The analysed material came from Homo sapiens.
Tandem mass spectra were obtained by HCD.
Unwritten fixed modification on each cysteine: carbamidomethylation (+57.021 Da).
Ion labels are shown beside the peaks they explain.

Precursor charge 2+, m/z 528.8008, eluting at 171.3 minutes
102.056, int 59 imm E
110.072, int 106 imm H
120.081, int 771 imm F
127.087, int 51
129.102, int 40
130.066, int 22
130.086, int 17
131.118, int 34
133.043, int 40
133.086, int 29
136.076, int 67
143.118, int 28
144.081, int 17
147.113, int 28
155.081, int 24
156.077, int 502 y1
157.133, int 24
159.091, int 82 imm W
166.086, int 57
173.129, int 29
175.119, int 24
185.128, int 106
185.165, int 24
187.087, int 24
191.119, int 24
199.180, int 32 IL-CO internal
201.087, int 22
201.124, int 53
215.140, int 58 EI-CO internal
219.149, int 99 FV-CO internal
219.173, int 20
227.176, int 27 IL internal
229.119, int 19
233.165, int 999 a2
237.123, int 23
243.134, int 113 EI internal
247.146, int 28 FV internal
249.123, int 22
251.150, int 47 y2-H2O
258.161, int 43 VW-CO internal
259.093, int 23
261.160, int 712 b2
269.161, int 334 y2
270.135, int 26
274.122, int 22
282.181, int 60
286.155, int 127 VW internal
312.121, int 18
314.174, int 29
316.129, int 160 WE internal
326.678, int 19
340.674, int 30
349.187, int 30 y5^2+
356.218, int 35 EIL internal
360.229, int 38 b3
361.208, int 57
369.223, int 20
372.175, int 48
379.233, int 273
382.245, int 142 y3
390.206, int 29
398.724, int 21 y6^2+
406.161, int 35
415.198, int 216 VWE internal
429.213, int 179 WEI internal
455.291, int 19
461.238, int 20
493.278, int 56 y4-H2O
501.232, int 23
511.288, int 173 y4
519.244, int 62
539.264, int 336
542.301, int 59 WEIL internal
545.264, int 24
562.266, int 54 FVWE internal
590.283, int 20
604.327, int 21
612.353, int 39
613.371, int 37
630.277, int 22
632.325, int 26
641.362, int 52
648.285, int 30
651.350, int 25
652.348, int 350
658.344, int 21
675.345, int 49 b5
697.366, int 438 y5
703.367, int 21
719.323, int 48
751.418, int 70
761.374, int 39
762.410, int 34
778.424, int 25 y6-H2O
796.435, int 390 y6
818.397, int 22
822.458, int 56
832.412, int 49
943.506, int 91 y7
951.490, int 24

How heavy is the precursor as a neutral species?
Using (m/z − 1.00728) × 2, the mass is 1055.587 Da.

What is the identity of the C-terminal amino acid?
Histidine, i.e. H.

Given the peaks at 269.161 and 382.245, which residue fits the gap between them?
The interval measures 113.084 and matches leucine or isoleucine (L/I), residue mass 113.084.

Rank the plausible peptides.
LFVWEILH (confident)

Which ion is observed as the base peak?
m/z 233.165 is assigned as a2, that is, the first 2 residues (LF), charge 1+, minus CO.

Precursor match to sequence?
Calculated m/z 528.7975 implies an error of +6.3 ppm.